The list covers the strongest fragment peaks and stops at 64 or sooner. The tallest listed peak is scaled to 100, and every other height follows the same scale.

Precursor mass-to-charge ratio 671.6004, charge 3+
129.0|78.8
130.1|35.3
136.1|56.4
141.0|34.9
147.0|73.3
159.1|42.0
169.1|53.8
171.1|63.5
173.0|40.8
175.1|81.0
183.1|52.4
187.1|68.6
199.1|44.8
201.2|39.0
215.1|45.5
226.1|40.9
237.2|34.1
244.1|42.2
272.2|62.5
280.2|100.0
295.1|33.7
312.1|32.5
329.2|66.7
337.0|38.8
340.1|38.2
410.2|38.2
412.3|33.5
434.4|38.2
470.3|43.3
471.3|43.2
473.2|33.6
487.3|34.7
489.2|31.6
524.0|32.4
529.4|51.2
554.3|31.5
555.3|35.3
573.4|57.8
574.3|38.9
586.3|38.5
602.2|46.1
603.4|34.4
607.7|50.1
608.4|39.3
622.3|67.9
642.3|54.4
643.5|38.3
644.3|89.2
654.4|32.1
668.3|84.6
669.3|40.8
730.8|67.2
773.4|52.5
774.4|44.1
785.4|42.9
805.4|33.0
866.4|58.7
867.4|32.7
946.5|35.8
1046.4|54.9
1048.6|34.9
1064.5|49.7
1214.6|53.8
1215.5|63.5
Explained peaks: {"y1": 175.1, "y5": 529.4, "y6": 644.3, "y7": 773.4, "y11": 1215.5, "y11++": 608.4, "b2": 215.1, "a2": 187.1, "a3": 244.1, "y2 or b3": 272.2, "y3 or b4": 329.2}
What it could be:
1. VDGGGGEEPAGS[Phospho]FEDAEGPR, probability 99%
PTMs: phosphorylation on S12; Calculated monoisotopic mass: 2011.7797 Da; Mass error: -0.1 ppm; Intensity explained: 21%; Backbone bonds with an ion: 6 of 19; Protein match: Potassium/sodium hyperpolarization-activated cyclic nucleotide-gated channel 1 (Hcn1, O88704); Protein positions: 58-77; Precursor neutral mass: 2011.779 Da; Stretches of unproven order: V1-D2, G3-P9, A10-F13, A16-P19

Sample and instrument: The analysed material came from Mus musculus. The instrument used was Orbitrap Fusion Lumos. Low-resolution MS/MS; allow 0.5 m/z on fragment masses.